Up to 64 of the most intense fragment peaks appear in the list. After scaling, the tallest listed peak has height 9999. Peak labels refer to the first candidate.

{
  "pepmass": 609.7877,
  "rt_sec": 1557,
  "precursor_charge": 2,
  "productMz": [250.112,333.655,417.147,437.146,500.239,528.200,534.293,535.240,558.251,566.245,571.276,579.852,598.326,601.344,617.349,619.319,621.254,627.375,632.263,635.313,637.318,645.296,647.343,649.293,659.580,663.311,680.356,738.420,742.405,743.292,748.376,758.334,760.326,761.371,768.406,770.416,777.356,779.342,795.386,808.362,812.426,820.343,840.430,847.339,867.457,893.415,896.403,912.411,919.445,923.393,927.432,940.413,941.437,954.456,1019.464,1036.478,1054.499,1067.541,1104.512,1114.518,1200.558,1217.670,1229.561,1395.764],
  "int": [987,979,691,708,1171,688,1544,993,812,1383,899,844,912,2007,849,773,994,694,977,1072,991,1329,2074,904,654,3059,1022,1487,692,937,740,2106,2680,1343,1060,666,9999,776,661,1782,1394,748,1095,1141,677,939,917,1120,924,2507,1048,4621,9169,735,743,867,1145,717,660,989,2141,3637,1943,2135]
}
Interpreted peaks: a_2 = 250.112, int. ENKQ = 500.239, b_5-NH3 = 632.263, b_5 = 649.293, b_6-NH3 = 760.326, b_6 = 777.356, y_6-NH3 = 795.386, y_6 = 812.426, a_7 = 912.411, b_7-NH3 = 923.393, b_7 = 940.413, y_7 = 941.437, b_8-NH3 = 1036.478, y_8 = 1104.512
Ranking:
- NYENKQYLF 0.99
Mods: none | Chemical formula: C57H79N13O17 | Calculated mass: 1217.5717 Da | Error: -8.9 ppm | Explained intensity: 39% | Taxon: Homo sapiens | Observed mass: 1217.561 Da | Residues the ladder does not order: N4-K5, L8-F9

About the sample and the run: The material is from Homo sapiens. The sample: material: pleural effusion cells; clinical group: epithelioid malignant pleural mesothelioma; extract: HLA class I peptides (W6/32 immunoprecipitation). These peptides were analyzed without prior protease digestion. MS used: Bruker Daltonics timsTOF series.